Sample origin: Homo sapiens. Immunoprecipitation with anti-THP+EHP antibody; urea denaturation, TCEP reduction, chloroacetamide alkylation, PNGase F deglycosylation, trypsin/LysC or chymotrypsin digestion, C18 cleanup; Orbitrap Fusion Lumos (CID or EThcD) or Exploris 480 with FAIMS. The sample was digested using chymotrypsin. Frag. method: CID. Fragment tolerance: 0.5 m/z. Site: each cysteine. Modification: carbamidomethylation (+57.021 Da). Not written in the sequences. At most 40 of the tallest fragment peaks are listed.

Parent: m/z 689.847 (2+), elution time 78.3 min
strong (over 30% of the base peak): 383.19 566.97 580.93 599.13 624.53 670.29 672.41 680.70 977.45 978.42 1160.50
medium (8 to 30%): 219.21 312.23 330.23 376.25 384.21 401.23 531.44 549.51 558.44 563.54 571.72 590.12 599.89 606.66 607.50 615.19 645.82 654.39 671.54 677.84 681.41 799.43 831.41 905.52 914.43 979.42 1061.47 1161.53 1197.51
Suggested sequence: SGGKSGPVEDFVSL, probability 99%
Monoisotopic mass: 1377.6776 Da
Bonds covered: 8 of 13
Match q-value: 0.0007
Observed mass: 1377.679 Da
Order not fixed by the main ion series: S1-K4, S5-G6, P7-V8
Peak assignments: 219.21 = y(2) | 312.23 = b(4)-H2O | 330.23 = b(4) | 531.44 = b(11)^2 | 580.93 = b(12)^2 | 624.53 = b(13)^2 | 670.29 = b(8) | 680.70 = prec-H2O^2 | 799.43 = b(9) | 905.52 = y(8) | 914.43 = b(10) | 1061.47 = b(11) | 1160.50 = b(12) | 1161.53 = b(12) isotope